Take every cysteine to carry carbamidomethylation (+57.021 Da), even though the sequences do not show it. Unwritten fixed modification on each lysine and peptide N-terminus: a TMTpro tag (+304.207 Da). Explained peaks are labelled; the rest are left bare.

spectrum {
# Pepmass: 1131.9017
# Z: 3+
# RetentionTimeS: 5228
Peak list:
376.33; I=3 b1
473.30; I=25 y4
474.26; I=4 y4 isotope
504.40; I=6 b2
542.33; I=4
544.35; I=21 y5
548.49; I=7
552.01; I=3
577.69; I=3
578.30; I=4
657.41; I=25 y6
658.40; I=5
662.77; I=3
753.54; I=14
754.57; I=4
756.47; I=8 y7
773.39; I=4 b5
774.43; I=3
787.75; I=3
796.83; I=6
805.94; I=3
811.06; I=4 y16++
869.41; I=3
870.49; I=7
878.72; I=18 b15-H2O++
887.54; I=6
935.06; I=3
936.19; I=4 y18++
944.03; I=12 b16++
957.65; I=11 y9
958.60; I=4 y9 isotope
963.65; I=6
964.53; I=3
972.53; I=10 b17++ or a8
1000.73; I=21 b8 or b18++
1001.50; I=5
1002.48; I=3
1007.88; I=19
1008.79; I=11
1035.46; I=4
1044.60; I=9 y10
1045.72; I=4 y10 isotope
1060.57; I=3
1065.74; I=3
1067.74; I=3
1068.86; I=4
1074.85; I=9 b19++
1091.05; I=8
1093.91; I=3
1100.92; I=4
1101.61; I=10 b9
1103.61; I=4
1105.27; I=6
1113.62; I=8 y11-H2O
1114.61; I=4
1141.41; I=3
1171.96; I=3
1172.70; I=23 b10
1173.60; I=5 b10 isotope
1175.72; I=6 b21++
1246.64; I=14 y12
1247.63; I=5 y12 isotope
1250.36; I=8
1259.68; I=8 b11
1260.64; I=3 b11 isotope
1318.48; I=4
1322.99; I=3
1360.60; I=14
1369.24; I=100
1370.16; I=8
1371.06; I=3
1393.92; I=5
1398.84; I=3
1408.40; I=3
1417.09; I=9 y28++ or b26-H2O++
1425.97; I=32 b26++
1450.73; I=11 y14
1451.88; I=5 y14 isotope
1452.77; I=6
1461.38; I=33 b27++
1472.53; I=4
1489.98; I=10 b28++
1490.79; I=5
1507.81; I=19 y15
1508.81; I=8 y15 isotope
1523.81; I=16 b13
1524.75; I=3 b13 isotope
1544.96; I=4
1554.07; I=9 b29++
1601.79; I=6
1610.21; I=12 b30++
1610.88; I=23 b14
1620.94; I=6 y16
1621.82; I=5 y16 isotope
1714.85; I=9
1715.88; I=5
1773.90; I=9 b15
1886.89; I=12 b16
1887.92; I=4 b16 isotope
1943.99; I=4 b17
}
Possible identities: {"AQGPDGGLTASTYSYLGGFDSSSNVLAGQLR": "high"}
Modified residues: only the fixed ones
Elemental formula: C141[13C]7H230N38[15N]2O51
Monoisotopic mass: 3392.6809 Da
Share of listed intensity explained: 58%
Residues whose order the peaks leave open: G3-D5, G6-T9, T12-Y13, G18-F19, D20-S21, S23-N24

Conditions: The sample was taken from Homo sapiens. Sample details: material: retina (macular punch inferior to fovea); mixed in multiplex: post-mortem interval 12 h and 18 h, 7 donors; fraction: high pH fraction 29% acetonitrile. The protease used was trypsin. The measurements used Orbitrap Eclipse as the mass spectrometer and CID for fragmentation. Fragment masses are of low resolution, good to about 0.5 m/z.